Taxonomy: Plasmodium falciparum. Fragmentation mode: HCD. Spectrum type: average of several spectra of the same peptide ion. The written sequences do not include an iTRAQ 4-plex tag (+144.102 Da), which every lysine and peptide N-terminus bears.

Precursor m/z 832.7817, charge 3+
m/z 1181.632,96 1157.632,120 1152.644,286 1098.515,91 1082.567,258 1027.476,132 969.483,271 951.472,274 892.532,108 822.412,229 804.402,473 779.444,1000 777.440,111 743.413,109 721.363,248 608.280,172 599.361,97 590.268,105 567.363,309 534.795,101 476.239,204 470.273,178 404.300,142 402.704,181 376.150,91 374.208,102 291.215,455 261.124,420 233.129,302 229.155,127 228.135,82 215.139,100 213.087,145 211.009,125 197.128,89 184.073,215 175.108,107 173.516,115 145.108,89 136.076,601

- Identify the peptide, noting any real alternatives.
    DNSFLTFLVYPYIPDYLK - confident

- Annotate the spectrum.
  y5 779.444 | Imm-Y 136.076 | b6-H2O 804.402 | y1 291.215 | internal YP 261.124 | y3 567.363 | internal YP-CO 233.129 | y8 1152.644 | b7-H2O 951.472 | b7 969.483 | b8 1082.567 | b5 721.363 | b6 822.412 | b4 608.280 | internal PD 213.087 | y2 404.300 | y6 892.532 | b4-H2O 590.268 | internal PYI 374.208 | internal LT 215.139 | b9 1181.632 | internal PDY 376.150 | intact tag 145.108 | internal LT-H2O 197.128

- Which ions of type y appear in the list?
  y1, y2, y3, y5, y6 and y8.